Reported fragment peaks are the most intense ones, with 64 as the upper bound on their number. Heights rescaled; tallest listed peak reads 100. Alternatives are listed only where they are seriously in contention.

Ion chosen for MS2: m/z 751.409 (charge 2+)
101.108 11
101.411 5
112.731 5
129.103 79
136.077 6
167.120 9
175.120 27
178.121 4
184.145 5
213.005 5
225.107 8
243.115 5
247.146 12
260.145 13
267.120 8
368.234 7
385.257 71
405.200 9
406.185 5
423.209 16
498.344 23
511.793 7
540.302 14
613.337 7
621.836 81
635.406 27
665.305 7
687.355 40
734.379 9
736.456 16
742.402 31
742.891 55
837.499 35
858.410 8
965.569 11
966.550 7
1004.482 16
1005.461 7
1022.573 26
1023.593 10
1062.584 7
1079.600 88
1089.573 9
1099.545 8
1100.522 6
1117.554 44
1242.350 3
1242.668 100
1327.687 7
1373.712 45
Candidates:
  KMYGGQTTHLPLR	0.99
Modifications: none; Calculated monoisotopic mass: 1500.7871 Da; Matched intensity: 81%; Order taken from the database: P11-L12
Assignments:
1242.668: y11
1079.600: y10
621.836: y11^2
385.257: y3
742.891: parent-NH3^2
1373.712: y12
1117.554: b10
687.355: y12^2
837.499: y7
742.402: parent-H2O^2
175.120: y1
635.406: y5
1022.573: y9
498.344: y4
1004.482: b9
736.456: y6
423.209: b3
540.302: y10^2
260.145: b2
965.569: y8
101.108: a1
405.200: b3-H2O
1099.545: b10-H2O
1062.584: y10-NH3
1327.687: b12
511.793: y9^2
368.234: y3-NH3
665.305: b6
136.077: imm(Y)
1100.522: b10-NH3
406.185: b3-NH3
243.115: b2-NH3

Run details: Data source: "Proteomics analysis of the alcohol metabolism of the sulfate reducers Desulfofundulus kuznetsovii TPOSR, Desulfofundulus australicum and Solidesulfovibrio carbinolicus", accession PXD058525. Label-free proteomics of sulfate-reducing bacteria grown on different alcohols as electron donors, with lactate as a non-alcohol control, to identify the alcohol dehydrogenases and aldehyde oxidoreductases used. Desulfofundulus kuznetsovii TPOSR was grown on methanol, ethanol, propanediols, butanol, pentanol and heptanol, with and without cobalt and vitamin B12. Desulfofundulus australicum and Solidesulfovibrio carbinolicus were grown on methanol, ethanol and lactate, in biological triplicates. Sample conditions: material: cells; genotype: wild type; treatment: electron donor: ethanol; dose: 20 mM; medium: sulfate basal medium with cobalt and vitamin B12; time: mid-exponential phase. The digesting enzyme was trypsin. Precursors were fragmented using HCD; instrument: Orbitrap Exploris 480.